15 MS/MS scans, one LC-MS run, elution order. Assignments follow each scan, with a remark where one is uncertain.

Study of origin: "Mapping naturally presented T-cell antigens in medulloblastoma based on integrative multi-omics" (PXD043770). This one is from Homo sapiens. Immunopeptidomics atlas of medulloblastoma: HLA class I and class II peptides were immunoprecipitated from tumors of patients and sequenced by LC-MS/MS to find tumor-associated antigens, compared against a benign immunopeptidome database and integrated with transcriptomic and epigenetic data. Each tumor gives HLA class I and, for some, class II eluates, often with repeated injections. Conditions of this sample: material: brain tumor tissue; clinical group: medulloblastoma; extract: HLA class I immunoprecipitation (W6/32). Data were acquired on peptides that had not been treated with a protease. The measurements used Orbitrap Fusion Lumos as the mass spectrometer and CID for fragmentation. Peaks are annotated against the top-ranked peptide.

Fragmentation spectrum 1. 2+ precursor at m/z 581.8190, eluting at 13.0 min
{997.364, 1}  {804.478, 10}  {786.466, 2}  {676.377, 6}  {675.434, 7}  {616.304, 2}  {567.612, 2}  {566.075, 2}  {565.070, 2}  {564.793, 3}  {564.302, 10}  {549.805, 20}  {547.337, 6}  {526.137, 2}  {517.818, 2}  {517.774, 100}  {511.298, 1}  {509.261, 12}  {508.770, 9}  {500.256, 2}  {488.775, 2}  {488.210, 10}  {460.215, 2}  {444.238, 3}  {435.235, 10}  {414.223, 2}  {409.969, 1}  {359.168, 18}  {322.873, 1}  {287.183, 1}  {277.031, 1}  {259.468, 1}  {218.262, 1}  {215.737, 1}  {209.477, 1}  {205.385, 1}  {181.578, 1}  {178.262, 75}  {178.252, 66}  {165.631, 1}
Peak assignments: b3 (359.168), b7++ (435.235), a4 (460.215), b4 (488.210), b8-NH3++ (500.256), b8++ (508.770), y4 (547.337), b5 (616.304), y5 (675.434), y6-H2O (786.466), y6 (804.478)
Proposed sequence: RSDEKPRFK (high, 99%)
Precursor error: -1.7 ppm; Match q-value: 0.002; Protein: Dual specificity calcium/calmodulin-dependent 3',5'-cyclic nucleotide phosphodiesterase 1C (PDE1C, Q14123); Protein positions: 120-128

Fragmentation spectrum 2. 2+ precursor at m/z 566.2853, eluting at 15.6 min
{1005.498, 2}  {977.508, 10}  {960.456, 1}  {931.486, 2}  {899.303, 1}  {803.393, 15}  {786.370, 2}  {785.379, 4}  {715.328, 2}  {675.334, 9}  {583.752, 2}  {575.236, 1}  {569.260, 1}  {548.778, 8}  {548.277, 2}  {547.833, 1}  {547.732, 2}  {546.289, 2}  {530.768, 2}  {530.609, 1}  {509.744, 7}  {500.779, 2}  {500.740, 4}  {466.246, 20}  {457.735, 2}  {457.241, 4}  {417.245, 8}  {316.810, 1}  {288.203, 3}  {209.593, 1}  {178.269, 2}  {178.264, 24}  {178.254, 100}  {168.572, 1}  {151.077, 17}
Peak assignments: y2 (288.203), y3 (417.245), b4 (457.241), y7-NH3++ (457.735), y7++ (466.246), b8++ (500.740), y8++ (530.768), y4 (546.289), b5-NH3 (569.260), y5 (675.334), b6 (715.328), y6-H2O (785.379), y6-NH3 (786.370), y6 (803.393), y7 (931.486)
Proposed sequence: AEKQEEERL (high, 99%)
Precursor error: -0.6 ppm; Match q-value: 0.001; Protein: Aryl-hydrocarbon-interacting protein-like 1 (AIPL1, Q9NZN9); Protein positions: 313-321

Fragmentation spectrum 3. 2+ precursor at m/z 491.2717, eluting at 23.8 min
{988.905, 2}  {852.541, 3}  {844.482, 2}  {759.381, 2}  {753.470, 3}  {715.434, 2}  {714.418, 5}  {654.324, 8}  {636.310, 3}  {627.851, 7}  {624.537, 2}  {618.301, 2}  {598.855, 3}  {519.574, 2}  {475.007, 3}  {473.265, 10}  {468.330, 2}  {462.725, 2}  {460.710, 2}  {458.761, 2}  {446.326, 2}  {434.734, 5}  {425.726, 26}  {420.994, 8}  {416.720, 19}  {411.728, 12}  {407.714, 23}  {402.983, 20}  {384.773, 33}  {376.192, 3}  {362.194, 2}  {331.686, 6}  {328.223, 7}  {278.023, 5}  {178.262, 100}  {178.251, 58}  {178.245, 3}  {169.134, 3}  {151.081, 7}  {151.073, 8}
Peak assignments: y3 (328.223), b7++ (376.192), b8-H2O++ (416.720), b8++ (425.726), b6-H2O (636.310), b6 (654.324), y7 (715.434), y8 (844.482)
Proposed sequence: HEKASTPVL (high, 99%)
Precursor error: -0.3 ppm; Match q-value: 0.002; Protein: Transducin-like enhancer protein 1 (TLE1, Q04724); Protein positions: 307-315

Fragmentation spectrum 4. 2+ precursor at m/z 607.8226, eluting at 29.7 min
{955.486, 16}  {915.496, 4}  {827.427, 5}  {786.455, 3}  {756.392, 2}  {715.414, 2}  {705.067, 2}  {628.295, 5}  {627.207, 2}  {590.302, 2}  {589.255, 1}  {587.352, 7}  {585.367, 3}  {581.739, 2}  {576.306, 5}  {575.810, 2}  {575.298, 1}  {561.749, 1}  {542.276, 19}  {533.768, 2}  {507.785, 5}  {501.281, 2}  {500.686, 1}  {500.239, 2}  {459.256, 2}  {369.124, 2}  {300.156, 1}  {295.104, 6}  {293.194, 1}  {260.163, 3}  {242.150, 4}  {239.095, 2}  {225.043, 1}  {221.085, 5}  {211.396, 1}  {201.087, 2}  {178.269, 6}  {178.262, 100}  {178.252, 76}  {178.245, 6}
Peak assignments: b2 (201.087), y2-H2O (242.150), y2 (260.163), b3 (300.156), y4 (459.256), b5 (500.239), y9++ (507.785), b10-NH3++ (533.768), b10++ (542.276), y5 (587.352), b6 (628.295), y6 (715.414), b7 (756.392), y7 (786.455), b8 (827.427), y8 (915.496), b9 (955.486)
Proposed sequence: AEVEAQKAQQL (high, 99%)
Precursor error: +0.3 ppm; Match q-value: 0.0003; Protein: Targeting protein for Xklp2 (TPX2, Q9ULW0); Protein positions: 679-689

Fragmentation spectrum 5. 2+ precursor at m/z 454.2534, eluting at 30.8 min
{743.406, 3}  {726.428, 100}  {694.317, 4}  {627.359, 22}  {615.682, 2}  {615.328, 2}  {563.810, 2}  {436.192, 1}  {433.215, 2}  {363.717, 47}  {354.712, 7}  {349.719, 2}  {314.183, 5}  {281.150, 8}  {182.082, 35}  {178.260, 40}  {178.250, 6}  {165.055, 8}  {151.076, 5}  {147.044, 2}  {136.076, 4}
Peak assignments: imm(Y) (136.076), y1 (182.082), y2 (281.150), b6++ (314.183), b7-H2O++ (354.712), b7++ (363.717), b6 (627.359), b7 (726.428)
Proposed sequence: RNVVSAVY (medium, 75%)

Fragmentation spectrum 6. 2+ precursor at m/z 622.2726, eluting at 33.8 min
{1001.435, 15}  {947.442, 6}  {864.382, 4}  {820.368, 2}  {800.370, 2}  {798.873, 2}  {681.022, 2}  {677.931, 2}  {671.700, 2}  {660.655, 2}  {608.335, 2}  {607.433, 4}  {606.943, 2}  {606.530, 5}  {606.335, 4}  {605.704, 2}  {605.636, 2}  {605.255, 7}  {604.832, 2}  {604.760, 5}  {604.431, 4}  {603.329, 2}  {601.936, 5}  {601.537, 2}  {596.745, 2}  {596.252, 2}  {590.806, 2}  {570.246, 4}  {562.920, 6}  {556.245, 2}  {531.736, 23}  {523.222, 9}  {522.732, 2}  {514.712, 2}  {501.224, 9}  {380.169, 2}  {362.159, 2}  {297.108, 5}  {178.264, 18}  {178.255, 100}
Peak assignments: y2 (297.108), b3-H2O (362.159), b3 (380.169), y7++ (501.224), b8-H2O++ (522.732), b8-NH3++ (523.222), b8++ (531.736), y8-H2O++ (556.245), b6 (800.370), y6 (864.382), b7 (947.442), y7 (1001.435)
Proposed sequence: NQHKEYFDY (high, 99%)
Precursor error: +0.1 ppm; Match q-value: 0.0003; Protein: Phytanoyl-CoA hydroxylase-interacting protein-like (PHYHIPL, Q96FC7); Protein positions: 189-197

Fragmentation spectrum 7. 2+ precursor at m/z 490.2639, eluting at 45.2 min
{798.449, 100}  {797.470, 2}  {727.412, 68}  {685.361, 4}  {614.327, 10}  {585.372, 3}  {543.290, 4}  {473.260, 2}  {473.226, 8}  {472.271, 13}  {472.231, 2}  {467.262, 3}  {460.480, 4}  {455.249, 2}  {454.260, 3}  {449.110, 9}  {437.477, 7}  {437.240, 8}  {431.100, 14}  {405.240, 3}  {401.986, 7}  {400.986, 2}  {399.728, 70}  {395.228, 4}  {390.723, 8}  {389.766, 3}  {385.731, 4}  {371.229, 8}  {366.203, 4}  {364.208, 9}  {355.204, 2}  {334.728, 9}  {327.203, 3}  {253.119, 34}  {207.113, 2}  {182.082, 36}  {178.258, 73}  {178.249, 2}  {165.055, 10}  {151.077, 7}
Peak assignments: y1 (182.082), y2 (253.119), b7-H2O++ (355.204), b7++ (364.208), y3 (366.203), b8-H2O++ (390.723), b8++ (399.728), y4 (437.240), b5 (543.290), b6 (614.327), b7 (727.412), b8 (798.449)
Proposed sequence: RTGDIALAY (high, 99%)
Precursor error: -0.2 ppm; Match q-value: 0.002; Protein: Microtubule-associated protein 10 (MAP10, Q9P2G4); Protein positions: 171-179

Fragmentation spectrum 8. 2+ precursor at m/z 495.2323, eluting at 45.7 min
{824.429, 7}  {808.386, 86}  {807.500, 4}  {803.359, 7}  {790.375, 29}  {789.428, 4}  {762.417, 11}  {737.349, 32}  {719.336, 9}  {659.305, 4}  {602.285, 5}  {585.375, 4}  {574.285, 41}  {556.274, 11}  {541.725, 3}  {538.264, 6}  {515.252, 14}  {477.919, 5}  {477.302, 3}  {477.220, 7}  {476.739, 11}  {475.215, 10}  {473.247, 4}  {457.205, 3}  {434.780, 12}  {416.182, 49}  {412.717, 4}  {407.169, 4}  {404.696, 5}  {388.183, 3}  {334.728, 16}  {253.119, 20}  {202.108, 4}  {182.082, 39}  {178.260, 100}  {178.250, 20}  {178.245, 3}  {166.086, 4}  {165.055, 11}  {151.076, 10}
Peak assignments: y1 (182.082), y2 (253.119), b5 (388.183), y3 (416.182), b6-H2O (457.205), b6 (475.215), y4 (515.252), b7-H2O (556.274), b7 (574.285), y5 (602.285), y6 (659.305), b8-H2O (719.336), b8 (737.349), b9-H2O (790.375), y8 (803.359), b9 (808.386)
Proposed sequence: SVGSGSVYAY (high, 99%)
Precursor error: -0.1 ppm; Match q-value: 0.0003; Protein: Proteasome subunit beta type-5 (PSMB5, P28074); Protein positions: 186-195

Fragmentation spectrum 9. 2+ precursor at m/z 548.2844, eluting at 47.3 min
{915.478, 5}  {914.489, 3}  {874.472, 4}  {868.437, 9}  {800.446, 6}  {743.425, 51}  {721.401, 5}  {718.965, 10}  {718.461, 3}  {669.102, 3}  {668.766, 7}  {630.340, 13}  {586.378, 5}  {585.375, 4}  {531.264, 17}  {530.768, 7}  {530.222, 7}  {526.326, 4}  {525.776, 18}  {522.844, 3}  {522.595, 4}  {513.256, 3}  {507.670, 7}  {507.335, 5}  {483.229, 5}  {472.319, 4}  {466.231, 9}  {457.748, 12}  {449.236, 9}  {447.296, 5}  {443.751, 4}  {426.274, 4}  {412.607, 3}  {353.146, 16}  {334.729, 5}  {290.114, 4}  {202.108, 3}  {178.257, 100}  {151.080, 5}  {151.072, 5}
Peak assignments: y3 (353.146), b8-NH3++ (449.236), b8++ (457.748), y4 (466.231), b4-H2O (513.256), b5 (630.340), y6 (721.401), b6 (743.425), b7 (800.446), y7 (868.437), b8 (914.489)
Proposed sequence: NLM[Oxidation]RVLGNY (high, 99%)
Precursor error: -0.0 ppm; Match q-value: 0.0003; Protein: Guanine nucleotide-binding protein-like 3-like protein (GNL3L, Q9NVN8); Protein positions: 235-243

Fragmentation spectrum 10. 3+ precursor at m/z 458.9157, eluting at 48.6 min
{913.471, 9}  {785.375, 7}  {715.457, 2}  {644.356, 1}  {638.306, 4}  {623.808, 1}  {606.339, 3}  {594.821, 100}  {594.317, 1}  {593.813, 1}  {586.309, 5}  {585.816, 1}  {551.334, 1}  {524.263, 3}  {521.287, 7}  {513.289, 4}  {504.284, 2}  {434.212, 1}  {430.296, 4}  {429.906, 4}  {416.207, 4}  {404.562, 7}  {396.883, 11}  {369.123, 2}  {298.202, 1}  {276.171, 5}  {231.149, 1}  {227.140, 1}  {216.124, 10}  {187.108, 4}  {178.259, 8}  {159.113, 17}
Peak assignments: a2 (159.113), b2 (187.108), int FK (276.171), y8+++ (396.883), y9+++ (429.906), y7++ (521.287), y3 (524.263), int FKKF (551.334), y8-NH3++ (586.309), y8++ (594.821), y4 (638.306), y9++ (644.356), y5 (785.375), y6 (913.471)
Proposed sequence: SVFKKFNWRY (high, 99%)
Precursor error: +0.6 ppm; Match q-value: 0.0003; Protein: SWI/SNF-related matrix-associated actin-dependent regulator of chromatin subfamily A member 5 (SMARCA5, O60264); Protein positions: 295-304

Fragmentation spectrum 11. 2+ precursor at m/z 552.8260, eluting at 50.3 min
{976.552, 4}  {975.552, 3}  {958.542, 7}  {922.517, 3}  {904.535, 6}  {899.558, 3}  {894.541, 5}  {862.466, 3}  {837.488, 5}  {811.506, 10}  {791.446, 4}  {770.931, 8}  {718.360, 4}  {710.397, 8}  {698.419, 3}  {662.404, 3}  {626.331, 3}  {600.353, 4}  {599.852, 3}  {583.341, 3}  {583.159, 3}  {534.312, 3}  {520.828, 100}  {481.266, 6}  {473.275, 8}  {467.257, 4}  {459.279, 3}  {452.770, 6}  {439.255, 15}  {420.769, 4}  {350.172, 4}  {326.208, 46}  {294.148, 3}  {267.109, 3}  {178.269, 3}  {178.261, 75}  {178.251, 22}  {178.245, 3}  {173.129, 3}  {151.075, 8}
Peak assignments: a2 (173.129), y2 (294.148), y7-CH4SO++ (420.769), y7++ (452.770), p-CH4SO++ (520.828), y5 (662.404), b6 (698.419), y6 (791.446), b7 (811.506), b8-CH4SO (894.541), y7 (904.535), b8 (958.542)
Proposed sequence: SLLERVLM[Oxidation]K (fairly high, 90%)
Precursor error: +0.2 ppm; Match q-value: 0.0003

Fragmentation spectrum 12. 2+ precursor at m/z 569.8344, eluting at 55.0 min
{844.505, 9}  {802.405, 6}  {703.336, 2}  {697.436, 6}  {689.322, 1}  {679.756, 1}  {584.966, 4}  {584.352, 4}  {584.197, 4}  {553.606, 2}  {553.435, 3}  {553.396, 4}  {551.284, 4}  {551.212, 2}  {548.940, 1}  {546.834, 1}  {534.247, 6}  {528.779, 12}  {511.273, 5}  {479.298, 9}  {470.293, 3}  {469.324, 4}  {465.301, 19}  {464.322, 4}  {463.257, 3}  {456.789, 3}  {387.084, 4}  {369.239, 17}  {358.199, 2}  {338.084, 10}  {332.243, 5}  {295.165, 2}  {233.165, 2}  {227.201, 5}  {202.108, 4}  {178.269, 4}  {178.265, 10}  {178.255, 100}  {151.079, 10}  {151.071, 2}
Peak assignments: y2 (295.165), b4 (469.324), b8-H2O++ (470.293), b8++ (479.298), b5 (584.352), b6 (697.436), b7 (844.505)
Proposed sequence: RLAKDLFLY (fairly high, 90%)
Precursor error: -0.3 ppm; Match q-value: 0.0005; Protein: Protein DOP1A (DOP1A, Q5JWR5); Protein positions: 98-106

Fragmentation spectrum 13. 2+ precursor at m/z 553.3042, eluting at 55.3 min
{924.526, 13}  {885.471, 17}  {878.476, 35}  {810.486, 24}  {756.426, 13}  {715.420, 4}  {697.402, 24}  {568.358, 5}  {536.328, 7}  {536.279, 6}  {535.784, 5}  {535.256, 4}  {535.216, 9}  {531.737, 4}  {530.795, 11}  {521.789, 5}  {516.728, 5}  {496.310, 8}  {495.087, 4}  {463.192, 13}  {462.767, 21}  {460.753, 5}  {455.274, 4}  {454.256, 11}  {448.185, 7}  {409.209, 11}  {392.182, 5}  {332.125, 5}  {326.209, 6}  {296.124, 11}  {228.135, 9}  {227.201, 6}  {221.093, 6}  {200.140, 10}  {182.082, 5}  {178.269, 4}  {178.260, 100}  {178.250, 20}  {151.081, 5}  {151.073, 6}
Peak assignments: y1 (182.082), a2 (200.140), b2 (228.135), y2 (296.124), y3-NH3 (392.182), y3 (409.209), b8-NH3++ (454.256), b4 (455.274), b8++ (462.767), b5 (568.358), b6 (697.402), b7 (810.486), y7 (878.476), b8 (924.526)
Proposed sequence: NIARLELNY (high, 99%)
Precursor error: +1.0 ppm; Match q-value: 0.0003; Protein: Sorting and assembly machinery component 50 homolog (SAMM50, Q9Y512); Protein positions: 436-444

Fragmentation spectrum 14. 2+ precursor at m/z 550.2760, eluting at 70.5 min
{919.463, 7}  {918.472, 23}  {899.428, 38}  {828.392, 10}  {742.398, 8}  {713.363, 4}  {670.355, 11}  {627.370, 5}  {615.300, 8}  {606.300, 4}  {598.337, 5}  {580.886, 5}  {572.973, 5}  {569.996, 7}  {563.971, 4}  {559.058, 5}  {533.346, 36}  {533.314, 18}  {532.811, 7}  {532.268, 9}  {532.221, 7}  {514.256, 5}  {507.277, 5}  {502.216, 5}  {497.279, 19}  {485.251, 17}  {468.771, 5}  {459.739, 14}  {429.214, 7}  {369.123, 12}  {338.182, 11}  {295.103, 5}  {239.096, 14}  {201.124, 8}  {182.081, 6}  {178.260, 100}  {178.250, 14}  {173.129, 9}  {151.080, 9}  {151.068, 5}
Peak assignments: a2 (173.129), y1 (182.081), b2 (201.124), y2 (338.182), b8++ (459.739), y3 (485.251), b5 (502.216), y4 (598.337), b6 (615.300), y5 (713.363), y6 (828.392), y7 (899.428), b8 (918.472)
Proposed sequence: SLADDLFRY (high, 99%)
Precursor error: +2.6 ppm; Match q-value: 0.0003; Protein: Nibrin (NBN, O60934); Protein positions: 738-746

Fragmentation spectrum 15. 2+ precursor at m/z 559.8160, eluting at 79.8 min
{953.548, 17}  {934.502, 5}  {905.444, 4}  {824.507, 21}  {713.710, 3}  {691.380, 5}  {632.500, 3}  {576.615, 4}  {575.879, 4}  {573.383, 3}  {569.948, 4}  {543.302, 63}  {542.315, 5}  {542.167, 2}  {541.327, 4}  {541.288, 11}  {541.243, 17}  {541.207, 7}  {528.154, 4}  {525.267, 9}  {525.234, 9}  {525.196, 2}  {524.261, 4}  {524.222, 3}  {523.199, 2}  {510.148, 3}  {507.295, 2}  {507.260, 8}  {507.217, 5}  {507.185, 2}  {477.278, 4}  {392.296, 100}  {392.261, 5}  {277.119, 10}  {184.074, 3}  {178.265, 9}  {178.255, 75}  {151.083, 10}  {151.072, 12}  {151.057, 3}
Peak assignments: y2-H2O (277.119), b8++ (477.278), b7 (824.507), y7 (934.502), b8 (953.548)
Proposed sequence: LAYIHLIEF (fairly high, 90%)
Precursor error: +0.2 ppm; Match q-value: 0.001; Protein: Zinc finger C3H1 domain-containing protein (ZFC3H1, O60293); Protein positions: 1527-1535